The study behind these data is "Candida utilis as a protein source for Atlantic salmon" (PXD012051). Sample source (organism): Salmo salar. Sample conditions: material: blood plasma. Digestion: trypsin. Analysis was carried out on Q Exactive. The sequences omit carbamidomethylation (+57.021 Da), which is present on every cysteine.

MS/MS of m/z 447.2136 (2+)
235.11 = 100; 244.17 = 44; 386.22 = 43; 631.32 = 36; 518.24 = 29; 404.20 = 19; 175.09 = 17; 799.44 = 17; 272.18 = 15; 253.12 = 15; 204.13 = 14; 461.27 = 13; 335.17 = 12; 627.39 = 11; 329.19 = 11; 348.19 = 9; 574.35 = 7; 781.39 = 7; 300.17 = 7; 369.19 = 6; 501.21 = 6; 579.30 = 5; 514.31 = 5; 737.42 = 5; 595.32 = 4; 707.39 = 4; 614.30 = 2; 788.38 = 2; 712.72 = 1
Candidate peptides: {"DFLNCPK": "confident"}
Modifications: only the fixed ones
Formula: C39H60N10O12S
Monoisotopic mass: 892.4113 Da
Error: +1.5 ppm
Share of listed intensity explained: 53%
Bonds covered: 4 of 6
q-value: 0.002
Source protein: Proteoglycan 4 isoform X1 (LOC106584136, A0A1S3PA95)
Protein's organism: Salmo salar
Order not shown by the fragments: D1-F2, P6-K7
Annotation: 235.11 = a2, 244.17 = y2, 348.19 = a3, 404.20 = y3, 501.21 = y4-NH3, 518.24 = y4, 614.30 = y5-NH3, 631.32 = y5
Likely also present: KIWIGDLKPNR, charge 3, m/z 447.27; its peaks: 386.22 = y3, 514.31 = y4, 627.39 = y5, 799.44 = y7